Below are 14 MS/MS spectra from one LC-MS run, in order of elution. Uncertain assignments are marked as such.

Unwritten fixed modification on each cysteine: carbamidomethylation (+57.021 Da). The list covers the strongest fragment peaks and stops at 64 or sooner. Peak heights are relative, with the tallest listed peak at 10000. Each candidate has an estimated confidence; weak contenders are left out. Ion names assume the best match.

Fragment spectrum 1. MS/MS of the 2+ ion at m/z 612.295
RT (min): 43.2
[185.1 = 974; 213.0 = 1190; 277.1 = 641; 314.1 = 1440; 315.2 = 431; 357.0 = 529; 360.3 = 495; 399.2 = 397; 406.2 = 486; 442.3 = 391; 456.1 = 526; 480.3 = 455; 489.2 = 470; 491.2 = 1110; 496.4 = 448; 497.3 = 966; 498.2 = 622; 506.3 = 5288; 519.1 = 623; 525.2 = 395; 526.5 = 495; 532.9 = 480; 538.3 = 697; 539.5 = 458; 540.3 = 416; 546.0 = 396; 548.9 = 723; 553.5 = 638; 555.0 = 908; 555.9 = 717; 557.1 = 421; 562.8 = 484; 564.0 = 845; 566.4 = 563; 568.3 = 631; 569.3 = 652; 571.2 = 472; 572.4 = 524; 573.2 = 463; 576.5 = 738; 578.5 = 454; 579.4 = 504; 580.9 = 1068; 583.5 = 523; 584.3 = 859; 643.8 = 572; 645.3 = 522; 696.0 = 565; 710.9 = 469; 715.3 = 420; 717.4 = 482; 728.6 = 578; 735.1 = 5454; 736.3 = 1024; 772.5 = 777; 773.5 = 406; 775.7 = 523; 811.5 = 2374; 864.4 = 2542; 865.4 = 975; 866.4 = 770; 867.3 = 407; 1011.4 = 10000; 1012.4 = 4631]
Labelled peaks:
491.2  y4
735.1  y6
864.4  y7
1011.4  y8
506.3  y8²⁺
213.0  b2
360.3  b3
489.2  b4
497.3  y8-H2O²⁺
715.3  b6-H2O
185.1  a2
736.3  y6 M+1
865.4  y7 M+1
1012.4  y8 M+1
Top candidate: IVFEEN[Deamidated]SQEK (0.95)
PTMs: deamidation on N6

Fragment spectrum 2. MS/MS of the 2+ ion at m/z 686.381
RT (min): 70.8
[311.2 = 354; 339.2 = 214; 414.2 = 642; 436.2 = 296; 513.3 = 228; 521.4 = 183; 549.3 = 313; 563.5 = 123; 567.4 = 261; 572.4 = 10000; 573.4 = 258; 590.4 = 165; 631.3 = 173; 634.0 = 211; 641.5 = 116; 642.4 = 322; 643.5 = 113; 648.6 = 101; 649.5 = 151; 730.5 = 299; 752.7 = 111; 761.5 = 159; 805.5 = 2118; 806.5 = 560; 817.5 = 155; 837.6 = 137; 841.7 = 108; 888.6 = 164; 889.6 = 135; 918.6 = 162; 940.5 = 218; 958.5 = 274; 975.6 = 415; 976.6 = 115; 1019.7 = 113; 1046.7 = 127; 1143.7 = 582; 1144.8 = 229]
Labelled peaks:
414.2  y4
513.3  y5
642.4  y6
805.5  y7
975.6  y9
1143.7  y11
572.4  y11²⁺
567.4  b6
730.5  b7
436.2  b5-H2O
549.3  b6-H2O
940.5  b9-H2O
643.5  y6 M+1
806.5  y7 M+1
976.6  y9 M+1
1144.8  y11 M+1
Top candidate: EVPAGIYEVPIGK (0.99)
PTMs: none
Peptide ends: one end was not made by the enzyme

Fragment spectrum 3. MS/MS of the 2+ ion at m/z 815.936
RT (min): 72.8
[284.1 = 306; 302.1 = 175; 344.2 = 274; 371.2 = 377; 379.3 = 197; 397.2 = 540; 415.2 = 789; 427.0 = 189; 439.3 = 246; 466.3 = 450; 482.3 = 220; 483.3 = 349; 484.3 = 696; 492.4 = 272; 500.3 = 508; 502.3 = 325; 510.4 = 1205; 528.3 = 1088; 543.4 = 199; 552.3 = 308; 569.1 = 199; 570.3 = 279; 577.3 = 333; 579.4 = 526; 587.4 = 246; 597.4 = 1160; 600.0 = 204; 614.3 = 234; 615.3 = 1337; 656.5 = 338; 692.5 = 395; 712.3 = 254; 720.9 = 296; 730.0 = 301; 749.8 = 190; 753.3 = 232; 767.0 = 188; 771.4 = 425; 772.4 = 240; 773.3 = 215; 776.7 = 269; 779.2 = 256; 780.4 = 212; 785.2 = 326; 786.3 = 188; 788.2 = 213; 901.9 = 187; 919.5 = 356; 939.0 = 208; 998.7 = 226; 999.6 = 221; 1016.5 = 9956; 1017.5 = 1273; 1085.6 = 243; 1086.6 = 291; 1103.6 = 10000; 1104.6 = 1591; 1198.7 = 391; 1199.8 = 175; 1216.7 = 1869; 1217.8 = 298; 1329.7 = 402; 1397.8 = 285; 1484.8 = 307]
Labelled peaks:
577.3  y5
919.5  y8
1016.5  y9
1103.6  y10
552.3  y10²⁺
1216.7  y11
1329.7  y12
730.0  y13²⁺
302.1  b3
415.2  b4
528.3  b5
615.3  b6
712.3  b7
1397.8  b13
1484.8  b14
1085.6  y10-H2O
1086.6  y10-NH3
1198.7  y11-H2O
284.1  b3-H2O
397.2  b4-H2O
510.4  b5-H2O
597.4  b6-H2O
587.4  a6
1017.5  y9 M+1
1104.6  y10 M+1
1199.8  y11-H2O M+1
1217.8  y11 M+1
Top candidate: ATELLSPINDTELSK (0.99)
PTMs: none
Peptide ends: one end was not made by the enzyme

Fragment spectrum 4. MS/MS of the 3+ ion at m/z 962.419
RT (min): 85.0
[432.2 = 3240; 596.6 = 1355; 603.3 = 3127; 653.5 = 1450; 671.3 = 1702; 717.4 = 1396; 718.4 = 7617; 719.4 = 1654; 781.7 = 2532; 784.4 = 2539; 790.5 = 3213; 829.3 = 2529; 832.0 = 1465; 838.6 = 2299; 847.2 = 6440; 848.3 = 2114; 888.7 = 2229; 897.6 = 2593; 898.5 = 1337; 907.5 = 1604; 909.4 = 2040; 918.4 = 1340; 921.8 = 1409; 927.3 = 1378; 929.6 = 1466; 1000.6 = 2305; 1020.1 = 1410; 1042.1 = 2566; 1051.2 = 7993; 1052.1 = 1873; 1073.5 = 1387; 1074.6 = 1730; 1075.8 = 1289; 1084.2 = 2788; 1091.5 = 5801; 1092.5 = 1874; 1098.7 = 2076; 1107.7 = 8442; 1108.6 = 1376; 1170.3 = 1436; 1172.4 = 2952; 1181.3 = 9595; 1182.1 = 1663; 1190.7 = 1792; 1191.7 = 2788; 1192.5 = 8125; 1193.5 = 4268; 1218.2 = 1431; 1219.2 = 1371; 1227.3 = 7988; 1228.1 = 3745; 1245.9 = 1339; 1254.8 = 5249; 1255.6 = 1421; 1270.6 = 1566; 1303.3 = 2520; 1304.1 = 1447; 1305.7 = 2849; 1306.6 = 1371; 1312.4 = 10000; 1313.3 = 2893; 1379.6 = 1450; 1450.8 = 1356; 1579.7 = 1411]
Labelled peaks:
432.2  y4
603.3  y6
718.4  y7
1091.5  y10
1192.5  y11
1305.7  y12
653.5  y12²⁺
907.5  y17²⁺
1000.6  y19²⁺
1051.2  y20²⁺
1107.7  y21²⁺
1181.3  y22²⁺
1254.8  y23²⁺
1312.4  y24²⁺
671.3  b5
784.4  b6
1379.6  b12
1450.8  b13
1579.7  b14
790.5  b14²⁺
897.6  b16²⁺
1084.2  b19²⁺
1170.3  b21²⁺
1227.3  b22²⁺
1042.1  y20-H2O²⁺
1218.2  b22-H2O²⁺
847.2  b15²⁺ or y8
719.4  y7 M+1
1092.5  y10 M+1
1193.5  y11 M+1
1306.6  y12 M+1
Top candidate: NFDFFITADHGNAELTEDEN[Deamidated]GNPSTK at M+1 (0.50); NFDFFITADHGN[Deamidated]AELTEDEN[Deamidated]GNPSTK (0.15); NFDFFITADHGNAELTEDEN[Deamidated]GN[Deamidated]PSTK (0.10)

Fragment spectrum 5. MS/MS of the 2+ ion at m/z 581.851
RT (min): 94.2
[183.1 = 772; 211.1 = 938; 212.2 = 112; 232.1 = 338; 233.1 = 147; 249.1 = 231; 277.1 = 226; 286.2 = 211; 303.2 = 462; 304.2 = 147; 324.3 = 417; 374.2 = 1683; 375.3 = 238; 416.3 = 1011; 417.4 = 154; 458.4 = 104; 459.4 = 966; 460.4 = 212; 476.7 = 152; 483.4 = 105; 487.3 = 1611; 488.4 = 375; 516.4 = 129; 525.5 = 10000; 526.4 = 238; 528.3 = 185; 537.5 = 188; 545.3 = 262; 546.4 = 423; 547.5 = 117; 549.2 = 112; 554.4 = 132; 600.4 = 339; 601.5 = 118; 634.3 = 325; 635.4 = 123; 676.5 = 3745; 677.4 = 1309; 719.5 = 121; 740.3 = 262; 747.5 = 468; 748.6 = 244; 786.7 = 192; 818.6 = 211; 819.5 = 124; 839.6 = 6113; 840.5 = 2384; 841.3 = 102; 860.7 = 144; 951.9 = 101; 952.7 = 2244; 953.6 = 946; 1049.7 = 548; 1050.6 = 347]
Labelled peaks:
232.1  y2
303.2  y3
416.3  y4
676.5  y6
839.6  y7
952.7  y8
1049.7  y9
525.5  y9²⁺
211.1  b2
324.3  b3
487.3  b4
600.4  b5
747.5  b6
286.2  y3-NH3
545.3  y5-H2O
546.4  y5-NH3
183.1  a2
459.4  a4
417.4  y4 M+1
488.4  b4 M+1
547.5  y5-NH3 M+1
601.5  b5 M+1
677.4  y6 M+1
748.6  b6 M+1
840.5  y7 M+1
953.6  y8 M+1
1050.6  y9 M+1
Top candidate: IPIYIFIAGR (0.99)
PTMs: none
Peptide ends: one end was not made by the enzyme

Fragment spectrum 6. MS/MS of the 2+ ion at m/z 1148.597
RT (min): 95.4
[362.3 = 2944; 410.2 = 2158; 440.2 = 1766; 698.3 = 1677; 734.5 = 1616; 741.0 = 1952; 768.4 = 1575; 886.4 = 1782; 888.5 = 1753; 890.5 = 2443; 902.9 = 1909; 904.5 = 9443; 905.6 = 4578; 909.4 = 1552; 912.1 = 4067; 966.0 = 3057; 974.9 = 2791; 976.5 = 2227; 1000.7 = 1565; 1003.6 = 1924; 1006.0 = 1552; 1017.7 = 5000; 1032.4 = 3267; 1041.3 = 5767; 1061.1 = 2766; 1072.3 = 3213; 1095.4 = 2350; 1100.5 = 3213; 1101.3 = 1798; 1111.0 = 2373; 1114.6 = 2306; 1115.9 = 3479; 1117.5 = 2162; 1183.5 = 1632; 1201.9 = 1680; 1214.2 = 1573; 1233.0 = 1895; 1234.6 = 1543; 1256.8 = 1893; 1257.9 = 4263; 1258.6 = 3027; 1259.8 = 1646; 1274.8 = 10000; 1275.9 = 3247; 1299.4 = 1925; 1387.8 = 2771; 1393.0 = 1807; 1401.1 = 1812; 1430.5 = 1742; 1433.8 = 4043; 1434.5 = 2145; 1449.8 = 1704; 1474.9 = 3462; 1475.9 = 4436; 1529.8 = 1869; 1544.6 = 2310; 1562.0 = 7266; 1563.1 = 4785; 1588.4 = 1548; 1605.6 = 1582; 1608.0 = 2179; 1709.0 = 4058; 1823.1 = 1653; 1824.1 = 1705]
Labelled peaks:
362.3  y3
904.5  y8
1017.7  y9
1274.8  y11
1387.8  y12
1474.9  y13
1562.0  y14
1709.0  y15
1823.1  y16
912.1  y16²⁺
1041.3  y18²⁺
734.5  b6
1000.7  y9-NH3
1256.8  y11-H2O
890.5  b8-H2O
1003.6  b9-H2O
905.6  y8 M+1
1275.9  y11 M+1
1563.1  y14 M+1
1824.1  y16 M+1
Top candidate: TIEENFSSIQEISNDLISKK at M+1 (0.99)
PTMs: none

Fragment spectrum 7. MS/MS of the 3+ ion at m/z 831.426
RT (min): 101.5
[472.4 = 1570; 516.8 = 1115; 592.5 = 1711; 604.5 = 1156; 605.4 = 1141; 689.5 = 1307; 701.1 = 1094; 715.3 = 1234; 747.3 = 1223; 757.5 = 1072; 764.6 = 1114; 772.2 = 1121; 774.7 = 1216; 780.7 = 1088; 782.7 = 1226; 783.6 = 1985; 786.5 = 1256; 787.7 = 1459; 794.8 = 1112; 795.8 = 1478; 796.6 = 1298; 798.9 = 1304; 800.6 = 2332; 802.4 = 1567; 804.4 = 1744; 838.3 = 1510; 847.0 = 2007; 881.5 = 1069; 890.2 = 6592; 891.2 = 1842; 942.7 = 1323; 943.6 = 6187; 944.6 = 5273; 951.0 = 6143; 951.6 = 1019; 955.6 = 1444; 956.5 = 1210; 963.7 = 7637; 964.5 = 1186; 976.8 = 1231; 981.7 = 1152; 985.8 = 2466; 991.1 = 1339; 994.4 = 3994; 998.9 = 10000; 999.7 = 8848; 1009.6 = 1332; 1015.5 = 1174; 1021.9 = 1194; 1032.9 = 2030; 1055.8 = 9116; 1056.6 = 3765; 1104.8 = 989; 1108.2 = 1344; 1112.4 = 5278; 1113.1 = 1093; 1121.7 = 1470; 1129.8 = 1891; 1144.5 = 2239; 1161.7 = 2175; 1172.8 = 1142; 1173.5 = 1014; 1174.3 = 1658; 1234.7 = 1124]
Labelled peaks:
604.5  y5
943.6  y8
472.4  y8²⁺
1144.5  y10
951.0  y17²⁺
994.4  y18²⁺
689.5  b6
1121.7  b10
1234.7  b11
1129.8  b20²⁺
Top candidate: NYNLSPFN[Deamidated]GIILSNPEIEQISK at M+1 (0.40); NYNLSPFN[Deamidated]GIILSN[Deamidated]PEIEQISK (0.30)

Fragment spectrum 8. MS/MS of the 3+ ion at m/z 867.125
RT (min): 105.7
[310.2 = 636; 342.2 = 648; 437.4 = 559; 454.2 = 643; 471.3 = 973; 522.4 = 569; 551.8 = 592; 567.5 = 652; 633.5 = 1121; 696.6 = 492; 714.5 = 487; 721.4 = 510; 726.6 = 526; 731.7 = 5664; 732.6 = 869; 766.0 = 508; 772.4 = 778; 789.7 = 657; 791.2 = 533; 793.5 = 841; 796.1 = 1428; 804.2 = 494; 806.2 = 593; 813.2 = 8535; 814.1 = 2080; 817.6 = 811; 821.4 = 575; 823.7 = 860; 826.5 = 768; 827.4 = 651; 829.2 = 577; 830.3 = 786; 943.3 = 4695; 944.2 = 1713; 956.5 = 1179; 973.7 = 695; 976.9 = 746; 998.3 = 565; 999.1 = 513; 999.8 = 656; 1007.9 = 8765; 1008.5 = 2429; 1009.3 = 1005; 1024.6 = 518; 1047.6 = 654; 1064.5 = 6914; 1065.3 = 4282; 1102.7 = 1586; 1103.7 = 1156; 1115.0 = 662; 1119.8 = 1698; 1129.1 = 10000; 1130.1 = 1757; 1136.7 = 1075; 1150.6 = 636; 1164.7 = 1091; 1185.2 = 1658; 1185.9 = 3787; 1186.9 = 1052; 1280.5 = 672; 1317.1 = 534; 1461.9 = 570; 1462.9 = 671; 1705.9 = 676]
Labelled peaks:
310.2  y2
522.4  y4
1102.7  y9
551.8  y9²⁺
633.5  y10²⁺
1461.9  y12
731.7  y12²⁺
813.2  y13²⁺
943.3  y15²⁺
1007.9  y16²⁺
1064.5  y17²⁺
1185.2  y19²⁺
342.2  b3
471.3  b4
1136.7  b9
454.2  b4-NH3
567.5  b5-NH3
956.5  b8-NH3
1119.8  y18-H2O²⁺ or b9-NH3
1103.7  y9 M+1
Top candidate: NNLEIEFLYPVYPEIKLPDYK at M+2 (0.99)
PTMs: none

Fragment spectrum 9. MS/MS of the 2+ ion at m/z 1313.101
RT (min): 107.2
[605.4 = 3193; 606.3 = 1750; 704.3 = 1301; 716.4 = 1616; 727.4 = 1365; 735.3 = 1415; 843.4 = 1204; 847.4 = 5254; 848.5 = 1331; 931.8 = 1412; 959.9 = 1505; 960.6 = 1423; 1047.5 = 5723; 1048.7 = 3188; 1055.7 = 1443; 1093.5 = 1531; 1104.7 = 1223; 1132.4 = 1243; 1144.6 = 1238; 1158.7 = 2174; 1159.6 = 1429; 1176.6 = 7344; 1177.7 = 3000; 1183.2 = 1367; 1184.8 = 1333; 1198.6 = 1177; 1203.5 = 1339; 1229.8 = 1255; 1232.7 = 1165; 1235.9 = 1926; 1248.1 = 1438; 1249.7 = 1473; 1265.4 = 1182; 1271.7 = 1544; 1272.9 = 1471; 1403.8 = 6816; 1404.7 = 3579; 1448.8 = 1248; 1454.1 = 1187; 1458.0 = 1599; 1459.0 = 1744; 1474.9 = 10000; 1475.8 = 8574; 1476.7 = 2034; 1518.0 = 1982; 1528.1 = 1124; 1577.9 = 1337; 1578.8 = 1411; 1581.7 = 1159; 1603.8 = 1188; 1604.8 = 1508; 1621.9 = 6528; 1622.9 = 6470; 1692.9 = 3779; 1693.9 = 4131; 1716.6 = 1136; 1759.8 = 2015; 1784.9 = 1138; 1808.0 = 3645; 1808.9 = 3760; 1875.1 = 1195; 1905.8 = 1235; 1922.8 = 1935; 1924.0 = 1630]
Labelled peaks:
605.4  y5
847.4  y7
960.6  y8
1047.5  y9
1176.6  y10
1403.8  y12
1474.9  y13
1621.9  y14
1692.9  y15
1808.0  y16
1922.8  y17
1448.8  b13
1577.9  b14
716.4  y6-H2O
1158.7  y10-H2O
1271.7  y11-H2O
1603.8  y14-H2O
1604.8  y14-NH3
1905.8  y17-NH3
1132.4  b10-H2O
1203.5  b11-H2O
1759.8  b16-H2O
848.5  y7 M+1
1048.7  y9 M+1
1159.6  y10-H2O M+1
1177.7  y10 M+1
1404.7  y12 M+1
1475.8  y13 M+1
1578.8  b14 M+1
1622.9  y14 M+1
1693.9  y15 M+1
1808.9  y16 M+1
Top candidate: INEESEDDAFANIESILEYAHSK at M+1 (0.98)
PTMs: none

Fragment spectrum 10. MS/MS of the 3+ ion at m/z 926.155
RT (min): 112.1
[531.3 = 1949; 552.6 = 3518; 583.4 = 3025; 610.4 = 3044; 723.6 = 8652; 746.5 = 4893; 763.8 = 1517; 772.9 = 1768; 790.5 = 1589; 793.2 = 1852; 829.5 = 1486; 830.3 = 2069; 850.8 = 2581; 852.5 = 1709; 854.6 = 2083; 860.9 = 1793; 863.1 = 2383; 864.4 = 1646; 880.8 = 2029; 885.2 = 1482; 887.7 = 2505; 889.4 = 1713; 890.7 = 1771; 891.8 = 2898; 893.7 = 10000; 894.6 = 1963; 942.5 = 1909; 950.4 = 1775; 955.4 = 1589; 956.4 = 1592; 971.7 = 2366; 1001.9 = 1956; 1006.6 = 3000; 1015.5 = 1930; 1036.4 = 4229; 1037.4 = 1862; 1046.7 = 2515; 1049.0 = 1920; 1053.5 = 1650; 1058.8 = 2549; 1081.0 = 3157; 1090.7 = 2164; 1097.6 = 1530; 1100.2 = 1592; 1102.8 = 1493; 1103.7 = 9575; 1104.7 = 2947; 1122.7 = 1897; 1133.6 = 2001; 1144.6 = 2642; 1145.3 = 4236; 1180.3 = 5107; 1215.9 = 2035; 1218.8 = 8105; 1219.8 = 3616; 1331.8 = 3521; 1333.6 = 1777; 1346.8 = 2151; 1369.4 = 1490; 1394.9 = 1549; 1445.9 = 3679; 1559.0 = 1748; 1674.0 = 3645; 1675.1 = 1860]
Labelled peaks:
531.3  y4
746.5  y6
893.7  y7
1006.6  y8
1103.7  y9
552.6  y9²⁺
1218.8  y10
1331.8  y11
1036.4  y18²⁺
1046.7  b9
1133.6  b10
1346.8  b12
1445.9  b13
723.6  b13²⁺
1559.0  b14
1674.0  b15
1180.3  b21²⁺
894.6  y7 M+1
1104.7  y9 M+1
1219.8  y10 M+1
1675.1  b15 M+1
Top candidate: ILN[Deamidated]YISNNISVNVIDPIFSQINER (0.45); ILNYISN[Deamidated]NISVNVIDPIFSQINER (0.25); ILNYISNN[Deamidated]ISVNVIDPIFSQINER (0.20)
Too few site-determining ions to place the modification firmly.

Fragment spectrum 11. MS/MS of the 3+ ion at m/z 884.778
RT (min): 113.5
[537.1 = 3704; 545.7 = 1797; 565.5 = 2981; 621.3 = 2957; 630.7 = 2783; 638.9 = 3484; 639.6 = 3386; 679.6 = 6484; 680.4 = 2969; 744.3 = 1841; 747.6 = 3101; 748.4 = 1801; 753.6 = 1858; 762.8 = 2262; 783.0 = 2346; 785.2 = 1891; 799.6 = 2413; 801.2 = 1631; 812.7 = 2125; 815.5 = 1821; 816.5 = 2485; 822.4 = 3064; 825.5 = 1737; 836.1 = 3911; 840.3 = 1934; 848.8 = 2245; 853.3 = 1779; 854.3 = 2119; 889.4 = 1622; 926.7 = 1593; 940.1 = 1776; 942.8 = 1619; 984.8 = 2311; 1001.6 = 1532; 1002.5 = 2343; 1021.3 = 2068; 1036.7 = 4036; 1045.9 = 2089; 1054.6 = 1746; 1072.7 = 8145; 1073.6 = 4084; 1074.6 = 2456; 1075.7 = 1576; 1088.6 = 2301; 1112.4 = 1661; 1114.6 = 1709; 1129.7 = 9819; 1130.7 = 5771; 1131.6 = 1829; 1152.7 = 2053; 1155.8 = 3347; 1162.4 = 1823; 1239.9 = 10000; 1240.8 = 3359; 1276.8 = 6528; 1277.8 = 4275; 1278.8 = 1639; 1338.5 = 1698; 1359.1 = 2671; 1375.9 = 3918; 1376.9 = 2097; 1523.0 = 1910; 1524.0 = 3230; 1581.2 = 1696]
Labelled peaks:
747.6  y6
1072.7  y9
537.1  y9²⁺
1129.7  y10
565.5  y10²⁺
1276.8  y11
1375.9  y12
639.6  b12²⁺
1524.0  b14
762.8  b14²⁺
1239.9  b23²⁺
1054.6  y9-H2O
630.7  b12-H2O²⁺
753.6  b14-H2O²⁺
748.4  y6 M+1
1073.6  y9 M+1
1130.7  y10 M+1
Top candidate: FLDIDGN[Deamidated]LLSSTVFGPIDETNDIR (0.45); FLDIDGNLLSSTVFGPIDETN[Deamidated]DIR (0.25)
Too few site-determining ions to place the modification firmly.

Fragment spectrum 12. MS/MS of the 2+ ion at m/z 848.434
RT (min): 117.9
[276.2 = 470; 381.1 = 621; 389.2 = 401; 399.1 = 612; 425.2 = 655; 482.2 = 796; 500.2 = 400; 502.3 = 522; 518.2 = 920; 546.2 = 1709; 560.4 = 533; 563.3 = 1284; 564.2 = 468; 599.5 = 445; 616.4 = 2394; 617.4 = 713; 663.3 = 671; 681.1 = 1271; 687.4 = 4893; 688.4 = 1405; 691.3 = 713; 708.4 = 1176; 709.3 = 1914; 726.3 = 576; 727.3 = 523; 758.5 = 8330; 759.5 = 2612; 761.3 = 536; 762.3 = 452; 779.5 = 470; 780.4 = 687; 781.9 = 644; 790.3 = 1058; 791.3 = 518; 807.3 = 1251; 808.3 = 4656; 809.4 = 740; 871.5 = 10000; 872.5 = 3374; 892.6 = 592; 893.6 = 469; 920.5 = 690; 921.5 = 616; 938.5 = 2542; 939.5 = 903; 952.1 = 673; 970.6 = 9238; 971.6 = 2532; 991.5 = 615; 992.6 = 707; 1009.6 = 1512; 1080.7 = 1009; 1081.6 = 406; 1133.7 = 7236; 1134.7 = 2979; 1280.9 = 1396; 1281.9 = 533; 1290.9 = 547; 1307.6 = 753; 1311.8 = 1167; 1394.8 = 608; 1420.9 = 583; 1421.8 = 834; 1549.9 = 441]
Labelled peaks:
276.2  y2
389.2  y3
502.3  y4
616.4  y5
687.4  y6
758.5  y7
871.5  y8
970.6  y9
1133.7  y10
1280.9  y11
1394.8  y12
563.3  b5
726.3  b6
938.5  b8
1009.6  b9
1080.7  b10
1307.6  b12
1420.9  b13
1549.9  b14
781.9  y14-H2O²⁺
399.1  b4-NH3
546.2  b5-NH3
708.4  b6-H2O
709.3  b6-NH3
807.3  b7-H2O
808.3  b7-NH3
920.5  b8-H2O
991.5  b9-H2O
992.6  b9-NH3
564.2  b5 M+1
617.4  y5 M+1
688.4  y6 M+1
759.5  y7 M+1
809.4  b7-NH3 M+1
872.5  y8 M+1
939.5  b8 M+1
971.6  y9 M+1
1081.6  b10 M+1
1134.7  y10 M+1
1281.9  y11 M+1
Top candidate: N[Deamidated]GENFYVLAANLLEK (0.85)
PTMs: deamidation on N1

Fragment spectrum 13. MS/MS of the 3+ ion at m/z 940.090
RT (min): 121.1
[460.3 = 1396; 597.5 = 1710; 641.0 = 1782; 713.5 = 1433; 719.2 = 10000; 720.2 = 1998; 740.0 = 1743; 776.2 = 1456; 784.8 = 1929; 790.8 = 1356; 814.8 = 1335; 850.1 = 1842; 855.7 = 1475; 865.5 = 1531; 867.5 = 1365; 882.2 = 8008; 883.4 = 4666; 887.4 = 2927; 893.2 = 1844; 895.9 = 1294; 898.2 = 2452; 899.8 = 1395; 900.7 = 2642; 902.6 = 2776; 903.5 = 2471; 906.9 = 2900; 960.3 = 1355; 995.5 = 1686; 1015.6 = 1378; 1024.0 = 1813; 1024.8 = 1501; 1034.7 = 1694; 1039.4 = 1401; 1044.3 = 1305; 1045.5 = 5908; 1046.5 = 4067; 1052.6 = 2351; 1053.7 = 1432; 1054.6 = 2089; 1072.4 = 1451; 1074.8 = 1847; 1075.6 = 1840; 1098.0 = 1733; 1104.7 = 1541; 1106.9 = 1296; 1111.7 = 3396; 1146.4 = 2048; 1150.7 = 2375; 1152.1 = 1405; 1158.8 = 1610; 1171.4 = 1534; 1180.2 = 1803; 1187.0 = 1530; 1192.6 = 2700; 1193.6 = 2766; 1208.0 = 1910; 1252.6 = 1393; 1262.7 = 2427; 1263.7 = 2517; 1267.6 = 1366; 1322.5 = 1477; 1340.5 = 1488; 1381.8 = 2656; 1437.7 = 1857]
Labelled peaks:
1193.6  y8
597.5  y8²⁺
1340.5  y9
1437.7  y10
719.2  y10²⁺
1180.2  y18²⁺
460.3  b4
1104.7  b10
1267.6  b11
1381.8  b12
740.0  b13²⁺
887.4  b15²⁺
865.5  y6-H2O
1322.5  b21²⁺ or y9-H2O
Top candidate: LMNTPITFADYNPFFYYN[Deamidated]EDWR (0.85)
PTMs: deamidation on N18

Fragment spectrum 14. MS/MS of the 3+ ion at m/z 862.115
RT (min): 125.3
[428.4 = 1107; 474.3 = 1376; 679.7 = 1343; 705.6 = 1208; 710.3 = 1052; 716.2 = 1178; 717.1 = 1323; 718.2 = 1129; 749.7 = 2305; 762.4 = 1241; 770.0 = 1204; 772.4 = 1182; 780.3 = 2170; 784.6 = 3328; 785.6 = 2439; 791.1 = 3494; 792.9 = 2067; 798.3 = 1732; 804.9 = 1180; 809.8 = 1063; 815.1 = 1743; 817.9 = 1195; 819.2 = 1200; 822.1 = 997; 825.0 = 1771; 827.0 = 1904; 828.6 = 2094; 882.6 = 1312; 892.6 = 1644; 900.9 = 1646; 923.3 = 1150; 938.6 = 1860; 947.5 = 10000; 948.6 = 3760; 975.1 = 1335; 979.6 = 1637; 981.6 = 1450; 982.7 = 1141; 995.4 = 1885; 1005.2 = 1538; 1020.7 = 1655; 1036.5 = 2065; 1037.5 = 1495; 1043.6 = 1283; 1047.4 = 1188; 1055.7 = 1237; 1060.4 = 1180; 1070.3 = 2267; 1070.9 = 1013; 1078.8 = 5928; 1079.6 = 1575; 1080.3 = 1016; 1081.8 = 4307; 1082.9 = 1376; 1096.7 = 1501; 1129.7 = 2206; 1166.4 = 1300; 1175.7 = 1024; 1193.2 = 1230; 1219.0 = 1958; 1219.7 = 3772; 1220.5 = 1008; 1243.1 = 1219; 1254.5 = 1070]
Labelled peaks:
474.3  y4
784.6  y6
947.5  y7
1175.7  y9
710.3  y11²⁺
938.6  y15²⁺
1078.8  y18²⁺
1243.1  y22²⁺
428.4  b5
705.6  b14²⁺
900.9  b17²⁺
1219.7  b22²⁺
1043.6  y8-NH3
948.6  y7 M+1
Top candidate: VSAGIPAIDLVEN[Deamidated]EDIYFYDLVK (0.50); VSAGIPAIDLVENEDIYFYDLVK at M+1 (0.40)
A deamidated peptide is hard to tell from a heavier isotope of the unmodified one.

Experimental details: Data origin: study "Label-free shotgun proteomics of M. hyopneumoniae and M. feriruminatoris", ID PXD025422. The study covers Mesomycoplasma hyopneumoniae 232 and Mycoplasma feriruminatoris. Washed cell pellets lysed in urea or SDS (FASP) buffer, reduced, alkylated, digested with Lys-C then trypsin, C18 desalted; nanoLC C18 120 min gradient on LTQ-Orbitrap Velos Pro, positive DDA top-20 CID. Conditions of this sample: strain: 232; material: cells; medium: Hayflick medium without glucose with 0.5% sodium pyruvate; time: 48 h growth. Digestion was done with trypsin. Instrument and fragmentation method: LTQ Orbitrap Velos, CID. Fragment masses are of low resolution, good to about 0.5 m/z.